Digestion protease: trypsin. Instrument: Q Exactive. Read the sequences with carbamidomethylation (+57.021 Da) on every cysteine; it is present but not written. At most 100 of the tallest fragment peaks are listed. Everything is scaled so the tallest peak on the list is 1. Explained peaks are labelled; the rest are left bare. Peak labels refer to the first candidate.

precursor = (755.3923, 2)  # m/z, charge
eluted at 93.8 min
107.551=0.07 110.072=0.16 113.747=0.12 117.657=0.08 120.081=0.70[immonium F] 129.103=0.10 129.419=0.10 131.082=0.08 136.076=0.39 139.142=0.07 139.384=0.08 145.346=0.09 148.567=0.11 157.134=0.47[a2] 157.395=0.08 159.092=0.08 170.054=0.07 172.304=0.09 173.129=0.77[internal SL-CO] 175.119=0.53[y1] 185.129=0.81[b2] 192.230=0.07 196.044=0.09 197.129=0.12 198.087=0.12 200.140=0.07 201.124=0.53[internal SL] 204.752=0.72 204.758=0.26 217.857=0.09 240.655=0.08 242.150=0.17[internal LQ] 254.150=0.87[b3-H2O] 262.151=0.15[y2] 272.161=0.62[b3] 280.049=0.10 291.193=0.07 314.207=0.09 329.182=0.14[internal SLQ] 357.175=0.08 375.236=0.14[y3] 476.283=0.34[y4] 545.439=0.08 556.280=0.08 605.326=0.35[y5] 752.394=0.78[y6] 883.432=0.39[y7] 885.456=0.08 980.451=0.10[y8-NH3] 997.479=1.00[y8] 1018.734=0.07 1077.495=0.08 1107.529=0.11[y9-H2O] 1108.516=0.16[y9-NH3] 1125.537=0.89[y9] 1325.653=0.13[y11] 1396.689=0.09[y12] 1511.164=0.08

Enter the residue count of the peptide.
The peptide has 13 residues.

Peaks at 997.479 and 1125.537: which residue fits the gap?
The difference is 128.058, which corresponds to glutamine (Q), residue mass 128.059.

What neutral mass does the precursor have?
First m/z − 1.00728, then × 2: 1508.770 Da.

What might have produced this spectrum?
IASLQNMFETLSR, probability 0.99